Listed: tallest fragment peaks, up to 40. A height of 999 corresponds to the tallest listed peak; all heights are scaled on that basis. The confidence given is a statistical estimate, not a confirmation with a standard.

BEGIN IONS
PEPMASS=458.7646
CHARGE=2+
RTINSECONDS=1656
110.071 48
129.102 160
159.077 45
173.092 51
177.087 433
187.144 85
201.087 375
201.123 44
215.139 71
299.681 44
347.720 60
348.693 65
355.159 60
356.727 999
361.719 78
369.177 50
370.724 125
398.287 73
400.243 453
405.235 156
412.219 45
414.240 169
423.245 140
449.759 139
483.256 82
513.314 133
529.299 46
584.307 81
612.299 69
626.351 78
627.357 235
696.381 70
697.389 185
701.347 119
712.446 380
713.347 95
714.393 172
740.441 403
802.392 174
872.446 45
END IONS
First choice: RLKDGGLSA (0.99)
Mods: none
Formula: C38H69N13O13
Calculated monoisotopic mass: 915.5138 Da
Precursor mass error: +0.9 ppm
Bonds covered: 5 of 8
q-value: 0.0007
Source protein: Histone-lysine N-methyltransferase SETD1B (SETD1B, Q9UPS6)
Organism: Homo sapiens
Neutral mass: 915.515 Da
Order not fixed by the main ion series: R1-K3
Peak labels:
| m/z | ion |
|---|---|
| 177.09 | y2 |
| 398.29 | b3 |
| 513.31 | b4 |
| 627.36 | b6 |
| 740.44 | b7 |
| 370.72 | b7++ |
| 414.24 | b8++ |
| 159.08 | y2-H2O |
| 361.72 | b7-H2O++ |
| 405.24 | b8-H2O++ |
| 712.45 | a7 |
| 449.76 | p-H2O++ |

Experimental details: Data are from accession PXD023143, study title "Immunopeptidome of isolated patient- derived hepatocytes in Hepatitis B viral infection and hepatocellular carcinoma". Taxonomy: Homo sapiens. The sample: extract: HLA-I bound peptides (immunoprecipitation). The experiment did not involve protease digestion of the sample. Fragmentation was carried out by HCD, with Orbitrap Fusion Lumos as the instrument.